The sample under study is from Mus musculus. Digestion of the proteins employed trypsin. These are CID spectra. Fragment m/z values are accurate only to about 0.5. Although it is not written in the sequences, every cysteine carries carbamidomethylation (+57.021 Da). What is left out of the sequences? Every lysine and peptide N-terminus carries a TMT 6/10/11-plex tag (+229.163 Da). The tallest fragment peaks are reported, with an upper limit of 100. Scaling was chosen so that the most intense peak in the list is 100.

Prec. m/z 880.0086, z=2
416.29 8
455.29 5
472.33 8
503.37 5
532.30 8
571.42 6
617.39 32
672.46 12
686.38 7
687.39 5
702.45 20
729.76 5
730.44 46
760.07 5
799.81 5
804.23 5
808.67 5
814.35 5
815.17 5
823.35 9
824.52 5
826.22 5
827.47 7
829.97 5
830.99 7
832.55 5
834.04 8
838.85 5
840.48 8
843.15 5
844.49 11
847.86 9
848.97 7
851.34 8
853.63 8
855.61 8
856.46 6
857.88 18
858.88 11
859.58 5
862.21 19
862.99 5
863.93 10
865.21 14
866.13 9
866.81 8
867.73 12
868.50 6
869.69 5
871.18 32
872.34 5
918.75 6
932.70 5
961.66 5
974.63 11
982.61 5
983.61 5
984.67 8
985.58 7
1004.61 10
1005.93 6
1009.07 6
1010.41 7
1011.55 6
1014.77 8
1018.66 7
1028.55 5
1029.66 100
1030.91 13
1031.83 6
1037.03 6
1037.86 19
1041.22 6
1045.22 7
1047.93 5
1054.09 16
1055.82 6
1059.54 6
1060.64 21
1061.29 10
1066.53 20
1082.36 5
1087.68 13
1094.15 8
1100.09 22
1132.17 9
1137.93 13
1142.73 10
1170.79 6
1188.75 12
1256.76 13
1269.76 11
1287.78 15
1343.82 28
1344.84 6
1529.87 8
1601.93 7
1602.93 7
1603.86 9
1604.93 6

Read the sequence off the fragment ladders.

Precursor neutral mass is 1758.003 Da (m/z 880.0086, charge state 2+).

y ions in order from the C-terminus, measured from water plus a proton (19.018):
y 472.33: +453.31 = a gap, not read here
y 571.42: +99.09 = V
y 672.46: +101.04 = T
y 932.70: +260.24 = a gap (could be E + M, or F + L/I, or L/I + M(+15.99), or P + Y, in either order)
y 1029.66: +96.96 = P
y 1142.73: +113.07 = L/I
y 1256.76: +114.03 = N
y 1343.82: +87.06 = S
Step from the final y ion to the whole peptide (MH+): 415.19 = W with the terminal +229.16

b ions: N-terminus first, starting mass one proton (1.007):
b1 416.29: +415.28 = W with the terminal +229.16
b2 503.37: +87.08 = S
b3 617.39: +114.02 = N
b4 730.44: +113.05 = L/I
b5 827.47: +97.03 = P
b6 974.63: +147.16 = F
b7 1087.68: +113.05 = L/I
b8 1188.75: +101.07 = T
b9 1287.78: +99.03 = V
MH+ - H2O - last b ion: 453.22 = a gap, not read here

That gives WSNLPFLTV<453.31>; these steps do not settle the rest. I and L are not distinguished.

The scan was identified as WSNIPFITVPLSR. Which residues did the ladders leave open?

Gap 453.31 -> PLSR (453.270)
Calculated mass 1758.003 Da; observed 1758.003 Da.

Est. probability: 99%
Peak assignments: 416.29 b1; 455.29 y4-NH3; 472.33 y4; 503.37 b2; 571.42 y5; 617.39 b3; 672.46 y6; 702.45 a4; 730.44 b4; 827.47 b5; 871.18 prec-H2O++; 932.70 y8; 974.63 b6; 1029.66 y9; 1087.68 b7; 1142.73 y10; 1170.79 b8-H2O; 1188.75 b8; 1256.76 y11; 1269.76 b9-H2O; 1287.78 b9; 1343.82 y12; 1344.84 y12 M+1